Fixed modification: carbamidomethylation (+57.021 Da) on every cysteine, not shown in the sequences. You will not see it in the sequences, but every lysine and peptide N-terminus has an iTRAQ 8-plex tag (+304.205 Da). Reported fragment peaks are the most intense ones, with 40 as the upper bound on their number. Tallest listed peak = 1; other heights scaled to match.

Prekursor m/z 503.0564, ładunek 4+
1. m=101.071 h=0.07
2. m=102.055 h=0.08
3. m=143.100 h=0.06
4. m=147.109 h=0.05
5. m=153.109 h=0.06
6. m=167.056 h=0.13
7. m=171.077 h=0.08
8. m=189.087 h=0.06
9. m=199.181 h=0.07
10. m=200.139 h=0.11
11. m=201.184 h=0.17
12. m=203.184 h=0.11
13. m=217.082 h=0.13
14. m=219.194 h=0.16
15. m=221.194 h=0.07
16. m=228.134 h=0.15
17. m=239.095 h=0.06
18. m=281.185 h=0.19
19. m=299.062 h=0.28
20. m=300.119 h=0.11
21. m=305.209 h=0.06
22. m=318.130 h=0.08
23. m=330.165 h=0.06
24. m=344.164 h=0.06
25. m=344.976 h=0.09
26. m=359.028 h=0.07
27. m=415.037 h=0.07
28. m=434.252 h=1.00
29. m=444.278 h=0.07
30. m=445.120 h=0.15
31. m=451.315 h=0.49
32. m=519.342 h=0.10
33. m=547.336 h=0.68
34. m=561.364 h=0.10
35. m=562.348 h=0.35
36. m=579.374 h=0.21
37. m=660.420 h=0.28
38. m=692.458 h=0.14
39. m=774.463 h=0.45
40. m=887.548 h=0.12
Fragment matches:
- b1, 434.252
- b2, 547.336
- y1, 451.315
- b4, 774.463
- y2-NH3, 562.348
- b3, 660.420
- y2, 579.374
- internal-LN, 228.134
- y3, 692.458
- internal-SE, 217.082
- b5, 887.548
- internal-TSE-H2O, 300.119
- internal-LN-CO, 200.139
- a2, 519.342
- y2-H2O, 561.364
- internal-TS-H2O, 171.077
- internal-TSE, 318.130
- imm. E, 102.055
- imm. Q, 101.071
- internal-SEL, 330.165
- intact tag, 305.209
- internal-TS, 189.087
Putative peptide: EILNLTSELLQK
Reliability: 0.99
Modified residues: only the fixed ones
Formula: C76[13C]14H157N21[15N]2O27
Monoisotopic mass: 2008.2030 Da
Precursor error: -3.2 ppm
Matched intensity: 72%
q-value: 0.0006

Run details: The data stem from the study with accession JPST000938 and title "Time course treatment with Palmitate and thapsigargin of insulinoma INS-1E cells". Material from Rattus rattus was analysed. Experimental condition: material: INS-1E insulinoma cells; strain: INS-1E. Proteolysis was carried out with trypsin. Measured on LTQ Orbitrap Velos (HCD).